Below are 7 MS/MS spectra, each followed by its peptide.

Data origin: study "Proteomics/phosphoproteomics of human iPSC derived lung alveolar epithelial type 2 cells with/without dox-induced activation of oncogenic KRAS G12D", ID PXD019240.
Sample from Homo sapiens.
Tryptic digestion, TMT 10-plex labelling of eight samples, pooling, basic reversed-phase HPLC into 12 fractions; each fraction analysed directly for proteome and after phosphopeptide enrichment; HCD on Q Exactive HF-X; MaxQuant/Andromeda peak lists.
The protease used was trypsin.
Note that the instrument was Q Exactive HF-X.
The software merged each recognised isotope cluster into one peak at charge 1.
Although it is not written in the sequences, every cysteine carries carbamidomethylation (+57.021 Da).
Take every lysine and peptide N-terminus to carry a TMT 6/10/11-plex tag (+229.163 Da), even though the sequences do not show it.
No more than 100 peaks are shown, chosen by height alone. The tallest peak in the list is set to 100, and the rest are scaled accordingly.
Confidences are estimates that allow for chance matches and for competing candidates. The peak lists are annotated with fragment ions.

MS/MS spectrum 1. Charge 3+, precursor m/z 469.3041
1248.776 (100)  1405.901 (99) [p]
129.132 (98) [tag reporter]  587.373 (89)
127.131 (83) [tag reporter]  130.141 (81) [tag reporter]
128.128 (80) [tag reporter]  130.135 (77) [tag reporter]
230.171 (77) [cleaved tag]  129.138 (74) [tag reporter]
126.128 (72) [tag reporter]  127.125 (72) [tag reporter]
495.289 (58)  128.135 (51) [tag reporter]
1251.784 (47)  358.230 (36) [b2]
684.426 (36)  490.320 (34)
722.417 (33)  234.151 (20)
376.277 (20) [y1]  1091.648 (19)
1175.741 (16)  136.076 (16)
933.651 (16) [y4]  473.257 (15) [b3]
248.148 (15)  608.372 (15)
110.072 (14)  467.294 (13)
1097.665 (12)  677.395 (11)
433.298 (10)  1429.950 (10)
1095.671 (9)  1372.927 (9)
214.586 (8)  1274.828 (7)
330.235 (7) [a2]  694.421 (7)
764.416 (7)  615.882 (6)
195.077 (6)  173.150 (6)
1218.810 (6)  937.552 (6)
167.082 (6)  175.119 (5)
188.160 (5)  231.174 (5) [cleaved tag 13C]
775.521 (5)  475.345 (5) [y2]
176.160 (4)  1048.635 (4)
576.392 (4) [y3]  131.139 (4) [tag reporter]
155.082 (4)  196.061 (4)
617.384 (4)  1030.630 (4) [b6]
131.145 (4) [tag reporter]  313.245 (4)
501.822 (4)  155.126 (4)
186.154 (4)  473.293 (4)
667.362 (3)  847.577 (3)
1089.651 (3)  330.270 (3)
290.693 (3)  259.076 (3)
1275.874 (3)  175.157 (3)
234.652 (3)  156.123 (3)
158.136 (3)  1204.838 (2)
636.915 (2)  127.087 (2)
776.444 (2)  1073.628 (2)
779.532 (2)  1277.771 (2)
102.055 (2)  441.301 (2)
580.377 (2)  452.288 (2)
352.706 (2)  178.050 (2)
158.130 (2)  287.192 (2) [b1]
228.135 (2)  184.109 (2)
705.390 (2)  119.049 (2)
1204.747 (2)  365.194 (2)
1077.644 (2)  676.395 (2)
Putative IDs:
* GADKTVK, probability 90%
Modifications: only the fixed ones
Precursor mass error: -0.3 ppm
Organism: Homo sapiens

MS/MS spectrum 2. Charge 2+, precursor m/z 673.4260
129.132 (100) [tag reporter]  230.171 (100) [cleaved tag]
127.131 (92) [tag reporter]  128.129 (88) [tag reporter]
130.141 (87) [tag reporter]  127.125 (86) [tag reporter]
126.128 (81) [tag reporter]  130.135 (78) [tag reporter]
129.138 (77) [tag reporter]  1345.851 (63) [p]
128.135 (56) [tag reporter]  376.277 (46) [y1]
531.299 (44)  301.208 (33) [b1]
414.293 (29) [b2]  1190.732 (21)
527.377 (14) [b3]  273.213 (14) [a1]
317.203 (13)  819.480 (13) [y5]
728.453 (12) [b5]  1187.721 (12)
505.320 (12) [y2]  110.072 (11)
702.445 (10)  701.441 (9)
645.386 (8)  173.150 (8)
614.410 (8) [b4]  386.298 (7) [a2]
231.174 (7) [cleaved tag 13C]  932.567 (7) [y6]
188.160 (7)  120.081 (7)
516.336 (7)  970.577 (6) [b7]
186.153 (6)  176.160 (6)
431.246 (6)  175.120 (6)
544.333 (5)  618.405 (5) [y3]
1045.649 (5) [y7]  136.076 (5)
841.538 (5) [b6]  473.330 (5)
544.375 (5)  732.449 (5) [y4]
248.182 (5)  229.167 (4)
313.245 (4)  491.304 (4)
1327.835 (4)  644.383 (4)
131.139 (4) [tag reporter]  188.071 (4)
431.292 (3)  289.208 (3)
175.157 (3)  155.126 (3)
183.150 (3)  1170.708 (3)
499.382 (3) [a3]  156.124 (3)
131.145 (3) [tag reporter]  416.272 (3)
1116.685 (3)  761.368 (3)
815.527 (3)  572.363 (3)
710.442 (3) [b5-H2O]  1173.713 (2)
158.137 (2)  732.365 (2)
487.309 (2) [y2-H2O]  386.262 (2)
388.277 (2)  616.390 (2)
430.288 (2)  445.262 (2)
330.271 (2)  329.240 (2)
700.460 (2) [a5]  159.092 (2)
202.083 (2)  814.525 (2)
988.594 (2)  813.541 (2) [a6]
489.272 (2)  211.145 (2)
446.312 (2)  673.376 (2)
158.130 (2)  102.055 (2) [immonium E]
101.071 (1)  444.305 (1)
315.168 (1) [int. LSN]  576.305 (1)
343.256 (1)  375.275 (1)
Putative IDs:
* ALLSNIEK, probability 99%
Modifications: only the fixed ones
Precursor mass error: -0.6 ppm
Organism: Homo sapiens

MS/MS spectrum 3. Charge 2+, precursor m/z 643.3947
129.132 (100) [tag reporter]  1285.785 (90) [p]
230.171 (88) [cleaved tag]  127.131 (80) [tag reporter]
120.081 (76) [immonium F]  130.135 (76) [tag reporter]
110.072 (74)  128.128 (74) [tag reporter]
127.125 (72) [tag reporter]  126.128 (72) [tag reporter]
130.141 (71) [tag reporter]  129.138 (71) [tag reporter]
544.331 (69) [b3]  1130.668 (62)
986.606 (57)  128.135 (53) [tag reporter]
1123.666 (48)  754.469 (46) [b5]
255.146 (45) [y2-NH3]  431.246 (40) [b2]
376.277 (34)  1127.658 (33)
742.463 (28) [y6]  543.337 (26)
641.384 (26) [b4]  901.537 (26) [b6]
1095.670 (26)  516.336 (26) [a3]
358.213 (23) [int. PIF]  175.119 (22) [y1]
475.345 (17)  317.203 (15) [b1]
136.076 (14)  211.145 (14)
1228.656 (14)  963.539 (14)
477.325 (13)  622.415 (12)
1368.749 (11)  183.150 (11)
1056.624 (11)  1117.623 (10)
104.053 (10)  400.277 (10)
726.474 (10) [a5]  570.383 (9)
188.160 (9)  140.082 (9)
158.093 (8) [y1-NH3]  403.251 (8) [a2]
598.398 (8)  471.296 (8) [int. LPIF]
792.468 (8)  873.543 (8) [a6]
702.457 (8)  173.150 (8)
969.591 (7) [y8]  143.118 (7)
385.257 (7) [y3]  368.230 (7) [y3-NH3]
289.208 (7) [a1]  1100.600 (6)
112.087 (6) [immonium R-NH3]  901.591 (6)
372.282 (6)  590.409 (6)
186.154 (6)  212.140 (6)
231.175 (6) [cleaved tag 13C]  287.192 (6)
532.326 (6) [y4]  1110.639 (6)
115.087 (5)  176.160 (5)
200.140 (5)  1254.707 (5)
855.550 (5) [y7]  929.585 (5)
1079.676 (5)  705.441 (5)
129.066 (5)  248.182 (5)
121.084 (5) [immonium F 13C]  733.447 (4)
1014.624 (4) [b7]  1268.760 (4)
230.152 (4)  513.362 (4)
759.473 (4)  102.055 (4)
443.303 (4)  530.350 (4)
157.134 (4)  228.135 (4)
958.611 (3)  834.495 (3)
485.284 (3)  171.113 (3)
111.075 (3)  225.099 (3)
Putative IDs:
* SNLPIFLPR, probability 99%
Modifications: only the fixed ones
Precursor mass error: -0.7 ppm
Organism: Homo sapiens

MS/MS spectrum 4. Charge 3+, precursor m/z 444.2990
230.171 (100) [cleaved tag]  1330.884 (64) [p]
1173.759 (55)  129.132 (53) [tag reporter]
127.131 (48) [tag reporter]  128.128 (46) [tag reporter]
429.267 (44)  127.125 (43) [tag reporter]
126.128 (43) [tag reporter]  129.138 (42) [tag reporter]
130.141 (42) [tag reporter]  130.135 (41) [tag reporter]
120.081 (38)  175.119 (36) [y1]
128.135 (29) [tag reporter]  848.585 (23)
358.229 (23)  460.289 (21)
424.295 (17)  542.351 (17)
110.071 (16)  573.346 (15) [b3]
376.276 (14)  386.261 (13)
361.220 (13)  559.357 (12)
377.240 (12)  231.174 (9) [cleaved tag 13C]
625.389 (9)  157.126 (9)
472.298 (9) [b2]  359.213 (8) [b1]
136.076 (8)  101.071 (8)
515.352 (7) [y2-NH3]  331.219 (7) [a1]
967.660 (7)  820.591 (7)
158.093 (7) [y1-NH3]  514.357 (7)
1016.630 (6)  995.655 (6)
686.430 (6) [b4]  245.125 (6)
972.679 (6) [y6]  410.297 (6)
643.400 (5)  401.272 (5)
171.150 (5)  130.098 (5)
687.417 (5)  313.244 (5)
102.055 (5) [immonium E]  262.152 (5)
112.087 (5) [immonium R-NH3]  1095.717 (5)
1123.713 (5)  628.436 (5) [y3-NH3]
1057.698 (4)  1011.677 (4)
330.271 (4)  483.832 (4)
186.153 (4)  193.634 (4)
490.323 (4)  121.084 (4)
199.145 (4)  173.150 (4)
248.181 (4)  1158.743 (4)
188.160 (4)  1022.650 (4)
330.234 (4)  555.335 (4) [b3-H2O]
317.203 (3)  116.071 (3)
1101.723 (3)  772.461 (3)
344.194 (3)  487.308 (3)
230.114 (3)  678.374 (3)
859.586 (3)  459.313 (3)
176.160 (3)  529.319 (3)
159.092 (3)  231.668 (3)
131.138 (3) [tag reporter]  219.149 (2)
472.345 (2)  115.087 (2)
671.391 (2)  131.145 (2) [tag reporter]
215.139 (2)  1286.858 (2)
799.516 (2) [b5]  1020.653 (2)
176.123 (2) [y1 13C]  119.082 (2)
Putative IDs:
* ELTIIKR, probability 90%
Modifications: only the fixed ones
Precursor mass error: +0.2 ppm
Organism: Homo sapiens

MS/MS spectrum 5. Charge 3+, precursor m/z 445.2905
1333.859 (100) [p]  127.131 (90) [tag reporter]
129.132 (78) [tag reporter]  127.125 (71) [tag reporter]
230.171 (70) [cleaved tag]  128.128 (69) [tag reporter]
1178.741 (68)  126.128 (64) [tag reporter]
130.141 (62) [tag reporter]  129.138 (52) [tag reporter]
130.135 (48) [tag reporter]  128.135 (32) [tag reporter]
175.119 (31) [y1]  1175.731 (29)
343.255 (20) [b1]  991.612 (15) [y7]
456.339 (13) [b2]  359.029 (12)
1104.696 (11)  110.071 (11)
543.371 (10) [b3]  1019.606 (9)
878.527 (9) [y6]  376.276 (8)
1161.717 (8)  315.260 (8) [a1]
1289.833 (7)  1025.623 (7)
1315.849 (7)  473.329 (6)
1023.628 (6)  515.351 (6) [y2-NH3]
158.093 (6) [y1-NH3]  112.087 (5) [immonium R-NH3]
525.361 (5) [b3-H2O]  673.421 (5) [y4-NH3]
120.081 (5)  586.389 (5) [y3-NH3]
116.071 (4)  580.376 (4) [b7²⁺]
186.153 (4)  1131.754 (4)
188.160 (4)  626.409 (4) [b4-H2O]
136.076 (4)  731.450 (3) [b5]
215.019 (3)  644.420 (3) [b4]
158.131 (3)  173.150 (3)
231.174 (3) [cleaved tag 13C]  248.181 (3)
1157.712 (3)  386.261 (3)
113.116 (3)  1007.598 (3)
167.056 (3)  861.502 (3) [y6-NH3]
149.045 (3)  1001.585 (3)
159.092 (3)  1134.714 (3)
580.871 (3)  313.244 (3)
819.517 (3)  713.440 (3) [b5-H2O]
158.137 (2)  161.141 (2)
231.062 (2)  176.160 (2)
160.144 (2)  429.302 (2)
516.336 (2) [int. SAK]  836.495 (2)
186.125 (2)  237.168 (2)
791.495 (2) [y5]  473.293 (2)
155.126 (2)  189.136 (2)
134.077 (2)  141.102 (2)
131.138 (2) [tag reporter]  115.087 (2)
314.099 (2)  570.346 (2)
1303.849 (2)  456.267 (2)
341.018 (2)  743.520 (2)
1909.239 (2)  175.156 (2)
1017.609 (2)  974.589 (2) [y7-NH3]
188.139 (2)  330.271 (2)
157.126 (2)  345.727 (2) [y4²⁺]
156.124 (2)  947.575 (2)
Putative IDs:
* LLSTSAKR, probability 99%
Modifications: only the fixed ones
Precursor mass error: +0.1 ppm
Organism: Homo sapiens

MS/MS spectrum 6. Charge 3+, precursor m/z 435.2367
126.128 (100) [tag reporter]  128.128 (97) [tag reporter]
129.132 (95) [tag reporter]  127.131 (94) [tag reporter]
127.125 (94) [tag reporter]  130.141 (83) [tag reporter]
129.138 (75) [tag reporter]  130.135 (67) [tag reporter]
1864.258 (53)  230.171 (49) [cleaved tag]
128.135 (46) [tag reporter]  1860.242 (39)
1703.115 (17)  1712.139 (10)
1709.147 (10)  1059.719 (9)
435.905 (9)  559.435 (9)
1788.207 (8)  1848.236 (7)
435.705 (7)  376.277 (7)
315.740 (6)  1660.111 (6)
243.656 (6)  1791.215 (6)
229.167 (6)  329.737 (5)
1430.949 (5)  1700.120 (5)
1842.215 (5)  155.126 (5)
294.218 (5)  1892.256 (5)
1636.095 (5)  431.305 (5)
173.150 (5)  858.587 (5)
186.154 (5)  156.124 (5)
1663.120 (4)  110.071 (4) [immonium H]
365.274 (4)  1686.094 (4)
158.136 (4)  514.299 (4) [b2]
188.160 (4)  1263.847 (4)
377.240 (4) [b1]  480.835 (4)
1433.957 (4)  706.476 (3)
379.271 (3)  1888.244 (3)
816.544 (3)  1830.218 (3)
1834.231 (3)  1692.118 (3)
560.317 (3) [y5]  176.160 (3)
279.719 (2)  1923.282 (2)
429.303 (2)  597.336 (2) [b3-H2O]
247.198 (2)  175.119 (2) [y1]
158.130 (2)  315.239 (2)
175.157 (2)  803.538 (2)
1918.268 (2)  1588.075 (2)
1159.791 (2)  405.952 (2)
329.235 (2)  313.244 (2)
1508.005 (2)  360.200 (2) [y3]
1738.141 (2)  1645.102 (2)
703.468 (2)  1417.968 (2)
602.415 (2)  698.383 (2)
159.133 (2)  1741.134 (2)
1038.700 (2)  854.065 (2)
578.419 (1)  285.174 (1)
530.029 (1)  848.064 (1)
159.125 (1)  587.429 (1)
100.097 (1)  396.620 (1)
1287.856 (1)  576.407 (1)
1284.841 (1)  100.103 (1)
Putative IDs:
* FHTESLQGR, probability 90%
Modifications: only the fixed ones
Precursor mass error: -0.1 ppm
Organism: Homo sapiens

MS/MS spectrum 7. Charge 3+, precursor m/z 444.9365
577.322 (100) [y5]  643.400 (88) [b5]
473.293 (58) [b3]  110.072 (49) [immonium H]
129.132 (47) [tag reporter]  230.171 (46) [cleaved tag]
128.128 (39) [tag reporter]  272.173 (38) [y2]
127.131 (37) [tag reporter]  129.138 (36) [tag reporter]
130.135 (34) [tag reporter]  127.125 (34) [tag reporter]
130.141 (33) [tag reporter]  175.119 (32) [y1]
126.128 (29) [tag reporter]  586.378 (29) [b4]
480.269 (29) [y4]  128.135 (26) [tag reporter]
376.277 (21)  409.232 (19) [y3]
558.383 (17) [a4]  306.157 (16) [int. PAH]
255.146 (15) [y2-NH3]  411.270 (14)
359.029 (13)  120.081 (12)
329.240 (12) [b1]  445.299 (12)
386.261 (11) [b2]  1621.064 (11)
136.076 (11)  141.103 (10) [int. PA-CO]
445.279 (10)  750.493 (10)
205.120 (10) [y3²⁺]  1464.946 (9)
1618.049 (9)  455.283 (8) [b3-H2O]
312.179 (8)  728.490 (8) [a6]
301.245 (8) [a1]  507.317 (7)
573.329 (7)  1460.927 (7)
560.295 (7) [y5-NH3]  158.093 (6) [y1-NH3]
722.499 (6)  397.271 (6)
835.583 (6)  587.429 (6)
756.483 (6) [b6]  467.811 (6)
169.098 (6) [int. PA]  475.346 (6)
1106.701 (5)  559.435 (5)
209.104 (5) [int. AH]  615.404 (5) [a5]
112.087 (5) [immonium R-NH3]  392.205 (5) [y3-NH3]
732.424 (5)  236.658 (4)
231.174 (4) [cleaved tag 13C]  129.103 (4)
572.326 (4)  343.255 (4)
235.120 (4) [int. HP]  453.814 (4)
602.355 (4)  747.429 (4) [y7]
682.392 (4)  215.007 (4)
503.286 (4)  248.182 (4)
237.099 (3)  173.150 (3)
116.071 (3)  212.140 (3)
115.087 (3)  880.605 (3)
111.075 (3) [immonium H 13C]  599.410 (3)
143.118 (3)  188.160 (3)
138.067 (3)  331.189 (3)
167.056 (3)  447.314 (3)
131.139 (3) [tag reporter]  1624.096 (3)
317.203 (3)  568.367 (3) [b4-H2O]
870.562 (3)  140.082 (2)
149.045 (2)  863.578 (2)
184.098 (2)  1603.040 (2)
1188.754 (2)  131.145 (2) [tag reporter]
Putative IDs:
* VGSLGLPAHPR, probability 99%
Modifications: only the fixed ones
Precursor mass error: +0.0 ppm
Organism: Homo sapiens